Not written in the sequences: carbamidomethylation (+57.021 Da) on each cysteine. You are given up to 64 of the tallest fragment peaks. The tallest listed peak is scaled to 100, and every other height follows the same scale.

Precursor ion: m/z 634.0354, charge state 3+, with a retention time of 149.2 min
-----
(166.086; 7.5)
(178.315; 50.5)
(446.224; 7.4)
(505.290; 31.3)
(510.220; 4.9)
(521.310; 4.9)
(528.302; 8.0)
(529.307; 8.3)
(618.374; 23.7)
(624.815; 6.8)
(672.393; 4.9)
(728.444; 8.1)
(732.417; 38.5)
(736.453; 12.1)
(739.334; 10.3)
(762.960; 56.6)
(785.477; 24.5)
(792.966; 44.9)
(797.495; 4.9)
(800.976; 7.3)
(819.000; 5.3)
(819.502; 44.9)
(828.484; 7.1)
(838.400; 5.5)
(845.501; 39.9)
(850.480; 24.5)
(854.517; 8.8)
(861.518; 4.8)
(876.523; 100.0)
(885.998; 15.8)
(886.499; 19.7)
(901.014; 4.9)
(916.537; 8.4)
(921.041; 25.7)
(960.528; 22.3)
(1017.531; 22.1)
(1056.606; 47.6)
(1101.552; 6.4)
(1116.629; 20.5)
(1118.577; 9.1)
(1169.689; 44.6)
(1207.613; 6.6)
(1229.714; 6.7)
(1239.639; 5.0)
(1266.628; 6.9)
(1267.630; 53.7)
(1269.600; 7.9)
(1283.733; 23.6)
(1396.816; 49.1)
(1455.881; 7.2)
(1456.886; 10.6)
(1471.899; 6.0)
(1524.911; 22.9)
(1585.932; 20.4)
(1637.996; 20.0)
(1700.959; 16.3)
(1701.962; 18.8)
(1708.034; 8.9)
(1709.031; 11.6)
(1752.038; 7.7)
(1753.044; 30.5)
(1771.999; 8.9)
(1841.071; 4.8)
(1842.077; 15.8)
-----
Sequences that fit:
  LADEIIIRDLNIKINF | 0.99
Modified residues: none; Formula: C87H146N22O25; Calculated monoisotopic mass: 1899.0829 Da; Explained intensity: 71%; Bonds covered: 14 of 15; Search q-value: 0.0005; From protein: Uromodulin (UMOD, P07911); Organism: Homo sapiens; Observed mass: 1899.084 Da; Order not shown by the fragments: none
Peak identities: y1+ (166.086); c4+ (446.224); z4+ (505.290); y4+ (521.310); z5+ (618.374); c6+ (672.393); z12++ (728.444); z6+ (732.417); y12++ (736.453); c13++ (762.960); c7+ (785.477); z13++ (792.966); y13++ (800.976); c14++ (819.502); z7+ (845.501); z14++ (850.480); y7+ (861.518); c15++ (876.523); z15++ (885.998); z15++ isotope (886.499); z8+ (960.528); c9+ (1056.606); z9+ (1116.629); c10+ (1169.689); z10+ (1229.714); c11+ (1283.733); c12+ (1396.816); z12+ (1455.881); z12+H+ (1456.886); y12+ (1471.899); c13+ (1524.911); z13+H+ (1585.932); c14+ (1637.996); z14+H+ (1700.959); z14+H+ isotope (1701.962); c15+ (1752.038); z15+H+ (1771.999)

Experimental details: Sample species: Homo sapiens. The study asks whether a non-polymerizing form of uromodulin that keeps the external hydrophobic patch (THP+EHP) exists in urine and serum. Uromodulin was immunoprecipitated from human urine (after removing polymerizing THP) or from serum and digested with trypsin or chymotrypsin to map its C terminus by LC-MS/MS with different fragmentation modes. Sample details: method: Orbitrap Fusion Lumos, chymotrypsin digest, EThcD. Proteins were proteolysed with chymotrypsin. Spectra were acquired by EThcD fragmentation.